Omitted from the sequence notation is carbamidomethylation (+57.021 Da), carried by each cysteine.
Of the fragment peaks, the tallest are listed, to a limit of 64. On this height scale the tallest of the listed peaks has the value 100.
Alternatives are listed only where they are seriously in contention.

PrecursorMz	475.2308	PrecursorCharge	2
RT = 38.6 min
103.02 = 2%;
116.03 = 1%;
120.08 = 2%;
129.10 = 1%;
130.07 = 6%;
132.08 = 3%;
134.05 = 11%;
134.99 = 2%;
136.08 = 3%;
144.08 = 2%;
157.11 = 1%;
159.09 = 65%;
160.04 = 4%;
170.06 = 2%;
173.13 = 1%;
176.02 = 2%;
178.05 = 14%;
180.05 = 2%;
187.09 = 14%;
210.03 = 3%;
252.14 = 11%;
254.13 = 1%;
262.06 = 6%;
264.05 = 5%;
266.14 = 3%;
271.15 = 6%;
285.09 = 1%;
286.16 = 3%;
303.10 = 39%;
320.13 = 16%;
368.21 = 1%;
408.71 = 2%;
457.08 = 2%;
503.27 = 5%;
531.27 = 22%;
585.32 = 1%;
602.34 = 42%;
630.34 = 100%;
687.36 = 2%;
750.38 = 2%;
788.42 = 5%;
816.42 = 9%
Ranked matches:
- RNPYVWD, secure
Modified residues: none
Chemical formula: C44H60N12O12
Monoisotopic mass: 948.4454 Da
Precursor mass error: +1.8 ppm
Cleavages seen: 5 of 6
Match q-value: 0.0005
Protein: G-protein coupled receptor family C group 5 member C (GPRC5C, Q9NQ84)
Protein's organism: Homo sapiens
Neutral mass: 948.447 Da
Residues whose order the peaks leave open: R1-N2
Fragment ions: 116.03 is y_1-H2O | 134.05 is y_1 | 136.08 is Imm-Y | 159.09 is Imm-W | 254.13 is b_2-NH3 | 266.14 is b_4^2 | 271.15 is b_2 | 286.16 is int. VW | 320.13 is y_2 | 368.21 is b_3 | 408.71 is b_6^2 | 503.27 is a_4 | 531.27 is b_4 | 602.34 is a_5 | 630.34 is b_5 | 788.42 is a_6 | 816.42 is b_6

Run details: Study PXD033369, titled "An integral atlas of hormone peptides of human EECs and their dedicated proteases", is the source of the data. Sample source (organism): Homo sapiens. Recorded for this sample: genotype: PCSK2 knockout. The peptides result from digestion with trypsin. Data were collected on Orbitrap Exploris 480.